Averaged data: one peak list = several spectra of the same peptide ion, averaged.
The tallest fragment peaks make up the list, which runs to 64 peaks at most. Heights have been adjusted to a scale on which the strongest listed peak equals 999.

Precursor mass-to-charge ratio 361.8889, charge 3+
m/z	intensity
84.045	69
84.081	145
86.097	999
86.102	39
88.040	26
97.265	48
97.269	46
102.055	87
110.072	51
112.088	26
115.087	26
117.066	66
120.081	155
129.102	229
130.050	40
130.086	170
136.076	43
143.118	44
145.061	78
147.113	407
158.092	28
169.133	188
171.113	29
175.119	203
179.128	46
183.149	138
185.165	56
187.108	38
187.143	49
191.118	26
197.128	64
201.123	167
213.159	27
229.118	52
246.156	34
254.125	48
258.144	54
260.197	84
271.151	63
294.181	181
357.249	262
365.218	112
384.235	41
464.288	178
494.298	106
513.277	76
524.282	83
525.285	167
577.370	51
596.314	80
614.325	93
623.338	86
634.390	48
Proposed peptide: NRLETLPLK
Confidence: 0.99
Other contenders: none
Formula: C48H86N14O14; Share of listed intensity explained: 51%; Cleavages seen: 7 of 8
Fragment matches: y1 = 147.113 | y2 = 260.197 | y3 = 357.249 | y3(2+) = 179.128 | b2 = 271.151 | b3 = 384.235 | b4 = 513.277 | b5 = 614.325 | y1-18 = 129.102 | y1-17 = 130.086 | b2-17 = 254.125 | b5-18 = 596.314 | immonium E-18 = 84.045 | immonium K-17 = 84.081 | immonium L/I = 86.097 | immonium E = 102.055 | immonium R-17 = 112.088

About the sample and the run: This sample is of Escherichia coli origin. Dissociation method: HCD.